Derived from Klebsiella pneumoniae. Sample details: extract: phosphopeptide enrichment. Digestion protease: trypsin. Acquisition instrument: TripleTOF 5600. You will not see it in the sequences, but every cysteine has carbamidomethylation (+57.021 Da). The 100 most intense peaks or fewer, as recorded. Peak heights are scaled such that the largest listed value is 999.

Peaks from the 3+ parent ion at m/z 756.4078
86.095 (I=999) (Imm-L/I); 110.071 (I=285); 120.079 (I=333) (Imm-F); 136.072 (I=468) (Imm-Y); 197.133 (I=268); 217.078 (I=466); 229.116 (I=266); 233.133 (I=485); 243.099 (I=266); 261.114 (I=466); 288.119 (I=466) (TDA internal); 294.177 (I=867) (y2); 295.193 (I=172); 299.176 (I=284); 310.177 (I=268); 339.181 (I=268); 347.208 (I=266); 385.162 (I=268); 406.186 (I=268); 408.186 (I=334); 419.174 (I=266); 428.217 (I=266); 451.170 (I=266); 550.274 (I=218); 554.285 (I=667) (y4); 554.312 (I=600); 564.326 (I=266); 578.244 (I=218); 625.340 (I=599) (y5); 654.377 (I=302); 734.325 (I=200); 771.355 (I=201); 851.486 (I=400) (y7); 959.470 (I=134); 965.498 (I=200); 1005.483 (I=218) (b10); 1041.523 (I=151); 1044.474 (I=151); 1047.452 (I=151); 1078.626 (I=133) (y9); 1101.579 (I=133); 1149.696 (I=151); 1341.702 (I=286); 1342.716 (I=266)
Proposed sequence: ITDAYAQNAGIANLLLAPYFK
ID confidence: 90%
Mods: none
Elemental formula: C106H163N25O30
Theoretical neutral mass: 2266.1998 Da
Mass error: +0.8 ppm
Observed mass: 2266.202 Da